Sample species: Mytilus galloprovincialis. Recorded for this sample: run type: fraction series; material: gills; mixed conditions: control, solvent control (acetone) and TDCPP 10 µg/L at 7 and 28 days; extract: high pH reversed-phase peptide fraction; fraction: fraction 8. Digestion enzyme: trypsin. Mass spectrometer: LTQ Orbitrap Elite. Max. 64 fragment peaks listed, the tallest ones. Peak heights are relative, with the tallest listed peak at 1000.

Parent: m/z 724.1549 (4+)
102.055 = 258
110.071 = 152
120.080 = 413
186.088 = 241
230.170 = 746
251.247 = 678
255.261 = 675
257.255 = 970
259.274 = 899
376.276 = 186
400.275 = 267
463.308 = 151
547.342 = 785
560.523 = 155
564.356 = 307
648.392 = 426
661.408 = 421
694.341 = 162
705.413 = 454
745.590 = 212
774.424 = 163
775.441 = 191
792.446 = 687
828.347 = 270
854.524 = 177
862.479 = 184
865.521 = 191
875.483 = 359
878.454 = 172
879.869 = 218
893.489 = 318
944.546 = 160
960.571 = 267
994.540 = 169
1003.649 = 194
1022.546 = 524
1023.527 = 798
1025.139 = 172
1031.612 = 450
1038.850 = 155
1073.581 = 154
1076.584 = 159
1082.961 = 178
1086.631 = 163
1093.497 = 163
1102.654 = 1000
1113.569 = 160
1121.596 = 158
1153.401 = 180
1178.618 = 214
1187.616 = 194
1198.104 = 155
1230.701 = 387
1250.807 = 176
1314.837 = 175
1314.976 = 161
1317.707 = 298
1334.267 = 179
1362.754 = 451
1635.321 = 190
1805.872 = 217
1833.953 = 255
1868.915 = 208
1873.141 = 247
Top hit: [TMT6plex]-VAFTGSTEVGQIIMQAAGASNVK[TMT6plex]R
Probability correct: 99%
Competing matches: none in contention
Molecular formula: C120[13C]8H215N33[15N]2O38S | Calculated mass: 2892.5897 Da | Matched intensity: 40% | Cleavages seen: 13 of 23 | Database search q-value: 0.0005 | From protein: aldehyde dehydrogenase (NAD(+)) (MGAL_10B092380B, A0A8B6DV58) | Protein positions: 68-91 | Species: Mytilus galloprovincialis | Precursor neutral mass: 2892.590 Da | Order taken from the database: V1-A2, Q11-M14, G18-R24
Fragment annotation: 102.055 immonium E, 120.080 immonium F, 230.170 cleaved tag, 400.275 b2, 547.342 b3, 648.392 b4, 705.413 b5, 774.424 b6-18, 792.446 b6, 875.483 b7-18, 893.489 b7, 960.571 y7, 994.540 a8, 1022.546 b8, 1031.612 y8, 1102.654 y9, 1121.596 b9, 1178.618 b10, 1230.701 y10